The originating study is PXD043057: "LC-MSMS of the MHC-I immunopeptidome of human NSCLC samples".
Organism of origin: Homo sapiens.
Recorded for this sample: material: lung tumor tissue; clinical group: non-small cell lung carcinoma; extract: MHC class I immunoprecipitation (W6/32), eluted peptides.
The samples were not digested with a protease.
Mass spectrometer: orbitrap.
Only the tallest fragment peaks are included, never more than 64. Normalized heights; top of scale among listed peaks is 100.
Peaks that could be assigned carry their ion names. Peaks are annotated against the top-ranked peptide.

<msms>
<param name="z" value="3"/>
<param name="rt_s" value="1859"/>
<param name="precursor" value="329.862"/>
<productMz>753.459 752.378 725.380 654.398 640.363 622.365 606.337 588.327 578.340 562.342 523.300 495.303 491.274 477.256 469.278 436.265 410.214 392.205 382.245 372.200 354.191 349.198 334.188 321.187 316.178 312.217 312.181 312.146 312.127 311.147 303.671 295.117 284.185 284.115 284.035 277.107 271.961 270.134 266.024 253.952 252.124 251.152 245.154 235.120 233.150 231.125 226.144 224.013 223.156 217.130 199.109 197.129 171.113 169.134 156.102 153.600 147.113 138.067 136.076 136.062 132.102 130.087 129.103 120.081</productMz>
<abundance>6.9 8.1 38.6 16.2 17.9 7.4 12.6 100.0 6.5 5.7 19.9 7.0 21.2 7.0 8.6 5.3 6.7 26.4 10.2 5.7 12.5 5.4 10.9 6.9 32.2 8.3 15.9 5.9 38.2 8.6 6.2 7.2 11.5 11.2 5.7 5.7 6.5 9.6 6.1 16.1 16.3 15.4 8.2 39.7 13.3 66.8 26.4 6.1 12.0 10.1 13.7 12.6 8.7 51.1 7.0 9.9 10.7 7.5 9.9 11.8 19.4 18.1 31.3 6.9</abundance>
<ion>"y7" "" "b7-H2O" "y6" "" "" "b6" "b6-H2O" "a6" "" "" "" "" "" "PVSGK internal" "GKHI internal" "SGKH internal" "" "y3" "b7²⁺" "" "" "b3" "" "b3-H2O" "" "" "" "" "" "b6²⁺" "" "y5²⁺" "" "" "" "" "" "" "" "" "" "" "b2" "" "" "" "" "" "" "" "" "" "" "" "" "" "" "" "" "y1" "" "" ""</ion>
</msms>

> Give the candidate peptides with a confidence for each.
1. HPVSGKHIL: near certain, 99%